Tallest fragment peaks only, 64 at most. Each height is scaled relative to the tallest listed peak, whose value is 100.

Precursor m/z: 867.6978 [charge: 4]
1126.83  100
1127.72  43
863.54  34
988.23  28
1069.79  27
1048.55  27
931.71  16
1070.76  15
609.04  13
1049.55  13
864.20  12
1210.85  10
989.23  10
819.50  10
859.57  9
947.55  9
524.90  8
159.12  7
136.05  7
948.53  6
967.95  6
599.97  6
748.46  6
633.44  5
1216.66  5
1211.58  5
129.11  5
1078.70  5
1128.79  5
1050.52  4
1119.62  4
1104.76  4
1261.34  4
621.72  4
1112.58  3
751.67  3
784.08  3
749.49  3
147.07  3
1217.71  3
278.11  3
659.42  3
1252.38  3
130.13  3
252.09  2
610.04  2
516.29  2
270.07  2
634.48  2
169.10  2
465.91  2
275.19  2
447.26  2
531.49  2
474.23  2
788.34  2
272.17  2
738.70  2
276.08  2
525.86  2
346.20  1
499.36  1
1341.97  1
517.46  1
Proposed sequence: TGLEDPERYLFVDRAVIYNPATQADWTAKK
Posterior probability: 99%
Alternative assignments: n/a
Formula: C157H239N41O48
Monoisotopic mass: 3466.7521 Da
Explained intensity: 66%
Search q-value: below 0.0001
Source protein: Myosin-10 (Myh10, Q61879)
Precursor neutral mass: 3466.762 Da
Stretches of unproven order: T1-L3, E4-D5, P6-V16, W26-K29
Explained peaks: 147.07 [y1] | 633.44 [y5] | 748.46 [y6] | 819.50 [y7] | 947.55 [y8] | 1048.55 [y9] | 524.90 [y9 2+] | 1119.62 [y10] | 1216.66 [y11] | 609.04 [y11 2+] | 272.17 [b3] | 516.29 [b5] | 931.71 [b16 2+] | 988.23 [b17 2+] | 1069.79 [b18 2+] | 1126.83 [b19 2+] | 1210.85 [b21 2+] | 1261.34 [b22 2+] | 129.11 [y1-H2O] | 1252.38 [b22-H2O 2+] | 863.54 [prec-H2O 4+] | 136.05 [imm(Y)] | 634.48 [y5 isotope] | 749.49 [y6 isotope] | 948.53 [y8 isotope] | 1049.55 [y9 isotope] | 1217.71 [y11 isotope]

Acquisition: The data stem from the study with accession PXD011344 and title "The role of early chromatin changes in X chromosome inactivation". The sample is from Mus musculus. Experimental condition: strain: TX1072 female embryonic stem cell line or derived clone; material: embryonic stem cell nuclear extract; extract: anti-FLAG immunoprecipitation, on-bead digest. Digestion was done with trypsin. The spectra come from Orbitrap Fusion, and fragmentation was by HCD. MS2 resolution: low (0.5 m/z tolerance).